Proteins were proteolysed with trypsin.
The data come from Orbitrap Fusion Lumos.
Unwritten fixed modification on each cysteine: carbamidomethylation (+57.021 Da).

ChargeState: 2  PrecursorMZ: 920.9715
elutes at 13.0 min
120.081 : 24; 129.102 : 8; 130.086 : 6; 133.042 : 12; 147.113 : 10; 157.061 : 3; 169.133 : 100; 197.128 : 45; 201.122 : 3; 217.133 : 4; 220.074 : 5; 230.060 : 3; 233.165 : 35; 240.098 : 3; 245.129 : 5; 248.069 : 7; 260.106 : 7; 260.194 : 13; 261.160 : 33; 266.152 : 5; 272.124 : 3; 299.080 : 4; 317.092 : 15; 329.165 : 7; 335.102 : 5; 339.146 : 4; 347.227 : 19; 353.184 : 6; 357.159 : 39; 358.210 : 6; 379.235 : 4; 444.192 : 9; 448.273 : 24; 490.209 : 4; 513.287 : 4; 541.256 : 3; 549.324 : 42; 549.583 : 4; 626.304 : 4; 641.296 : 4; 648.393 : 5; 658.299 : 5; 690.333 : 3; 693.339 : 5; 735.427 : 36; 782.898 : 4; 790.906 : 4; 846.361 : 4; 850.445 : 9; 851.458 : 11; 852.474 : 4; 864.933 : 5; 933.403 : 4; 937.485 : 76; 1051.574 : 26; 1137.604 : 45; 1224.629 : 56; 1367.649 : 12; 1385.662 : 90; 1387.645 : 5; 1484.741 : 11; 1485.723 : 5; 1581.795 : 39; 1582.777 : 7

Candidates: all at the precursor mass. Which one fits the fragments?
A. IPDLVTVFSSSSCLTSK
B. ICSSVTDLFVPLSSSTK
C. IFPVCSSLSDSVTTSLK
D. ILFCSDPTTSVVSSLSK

Pick C, IFPVCSSLSDSVTTSLK.

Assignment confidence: near certain, 99%
Ion assignments:
169.133,int(PV-CO)
937.485,y9
1224.629,y12
197.128,int(PV)
1137.604,y11
549.324,y5
357.159,int(PVC)
735.427,y7
233.165,a2
261.160,b2
448.273,y4
120.081,F immonium
347.227,y3
317.092,int(CSS-H2O)
260.194,y2
133.042,C(cam) immonium
1367.649,y13-NH3
147.113,y1
444.192,int(PVCS)
850.445,y8
129.102,y1-H2O
260.106,int(VC)
248.069,int(CS)
358.210,b3
130.086,y1-NH3
245.129,int(FP)
220.074,int(CS-CO)
648.393,y6
335.102,int(CSS)
217.133,int(FP-CO)
790.906,y15 2+
230.060,int(CS-H2O)
201.122,int(SL)